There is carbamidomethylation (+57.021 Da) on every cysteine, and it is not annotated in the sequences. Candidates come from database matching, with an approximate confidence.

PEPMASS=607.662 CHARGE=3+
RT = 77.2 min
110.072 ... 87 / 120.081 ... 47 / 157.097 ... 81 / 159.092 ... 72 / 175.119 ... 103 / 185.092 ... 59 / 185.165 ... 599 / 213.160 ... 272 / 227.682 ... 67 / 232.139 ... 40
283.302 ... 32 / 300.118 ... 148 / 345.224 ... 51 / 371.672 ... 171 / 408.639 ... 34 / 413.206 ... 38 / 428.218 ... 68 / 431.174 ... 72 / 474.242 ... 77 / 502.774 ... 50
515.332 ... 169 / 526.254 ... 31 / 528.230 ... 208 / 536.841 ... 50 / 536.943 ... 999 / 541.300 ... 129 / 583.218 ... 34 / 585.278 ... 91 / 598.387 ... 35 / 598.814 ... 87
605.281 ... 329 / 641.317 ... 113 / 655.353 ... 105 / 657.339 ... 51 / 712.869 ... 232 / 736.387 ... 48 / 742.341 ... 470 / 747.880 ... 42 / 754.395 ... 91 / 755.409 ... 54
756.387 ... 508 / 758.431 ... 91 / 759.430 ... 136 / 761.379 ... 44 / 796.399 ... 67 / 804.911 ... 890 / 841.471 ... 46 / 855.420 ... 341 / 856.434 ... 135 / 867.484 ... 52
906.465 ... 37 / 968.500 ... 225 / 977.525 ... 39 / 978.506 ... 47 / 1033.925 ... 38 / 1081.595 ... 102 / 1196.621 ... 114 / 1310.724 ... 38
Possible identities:
1. VLPSDLDLLLHMNNAR (high)
Modified residues: none
Molecular formula: C79H133N23O24S
Intensity explained: 79%
Protein: Protein THEM6 (THEM6, Q8WUY1)
Location: 54-69
Taxon: Homo sapiens
Order taken from the database: V1-L2, N13-A15
Ions assigned: 110.072 (immonium H), 157.097 (int. PS-CO), 175.119 (y1), 185.092 (int. PS), 185.165 (a2), 213.160 (b2), 300.118 (int. PSD), 371.672 (y6^2+), 413.206 (int. LPSD), 428.218 (y7^2+), 431.174 (int. SDLD), 474.242 (y4), 528.230 (int. PSDLD), 536.943 (y14^3+), 541.300 (y9^2+), 598.814 (y10^2+), 605.281 (y5), 641.317 (int. PSDLDL), 655.353 (y11^2+), 712.869 (y12^2+), 742.341 (y6), 756.387 (y13^2+), 796.399 (y14-NH3^2+), 804.911 (y14^2+), 855.420 (y7), 968.500 (y8), 1081.595 (y9), 1196.621 (y10)

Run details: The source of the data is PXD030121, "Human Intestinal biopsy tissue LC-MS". Sample from Homo sapiens. Conditions of this sample: material: colon biopsy tissue; clinical group: severe ulcerative colitis; treatment: none (no infliximab history). The peptides come from proteins digested with trypsin. Which instrument and fragmentation? Orbitrap Exploris 480 and HCD.